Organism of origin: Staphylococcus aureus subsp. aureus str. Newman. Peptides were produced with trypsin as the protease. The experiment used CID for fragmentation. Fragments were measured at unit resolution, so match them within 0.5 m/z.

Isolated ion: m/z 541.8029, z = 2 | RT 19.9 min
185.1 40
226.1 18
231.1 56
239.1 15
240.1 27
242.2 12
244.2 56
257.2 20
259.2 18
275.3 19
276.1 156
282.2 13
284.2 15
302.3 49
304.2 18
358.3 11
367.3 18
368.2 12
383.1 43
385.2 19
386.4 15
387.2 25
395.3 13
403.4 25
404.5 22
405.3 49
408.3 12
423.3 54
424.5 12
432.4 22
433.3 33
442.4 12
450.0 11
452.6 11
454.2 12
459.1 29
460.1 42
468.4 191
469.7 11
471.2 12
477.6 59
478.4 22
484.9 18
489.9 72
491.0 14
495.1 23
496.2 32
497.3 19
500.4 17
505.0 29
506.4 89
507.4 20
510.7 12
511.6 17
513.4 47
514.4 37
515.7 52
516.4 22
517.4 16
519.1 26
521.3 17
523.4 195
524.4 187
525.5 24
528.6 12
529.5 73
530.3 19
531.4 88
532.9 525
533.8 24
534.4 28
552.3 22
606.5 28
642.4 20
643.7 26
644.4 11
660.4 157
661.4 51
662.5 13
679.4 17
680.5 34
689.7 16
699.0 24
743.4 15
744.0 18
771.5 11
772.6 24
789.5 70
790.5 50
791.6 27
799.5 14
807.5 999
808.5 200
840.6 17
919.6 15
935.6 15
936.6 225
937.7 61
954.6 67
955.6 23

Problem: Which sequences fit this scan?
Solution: FKFEQQKK
Reliability: secure, 99%
Alternatives: n/a

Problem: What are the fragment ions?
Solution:
mz,ion
807.5,y6
532.9,precursor-H2O++
936.6,b7
808.5,b6
468.4,y7++
660.4,y5
276.1,b2
531.4,y4
789.5,y6-H2O
937.7,b7 isotope
423.3,b3
661.4,y5 isotope
405.3,b3-H2O
513.4,y4-H2O
680.5,b5
534.4,b4-H2O
403.4,y3
552.3,b4
642.4,y5-H2O

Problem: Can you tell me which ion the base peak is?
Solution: At m/z 807.5: y6, corresponding to the last 6 residues (FEQQKK), charge 1+.

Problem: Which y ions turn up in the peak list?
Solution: y3, y4, y5, y6 and y7.

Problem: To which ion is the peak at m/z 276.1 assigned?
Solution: The ion b2 gives the peak at m/z 276.1; it corresponds to the first 2 residues (FK), charge 1+.

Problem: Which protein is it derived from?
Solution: Translation initiation factor IF-3 (infC, A6QHL4), residues 69 to 76.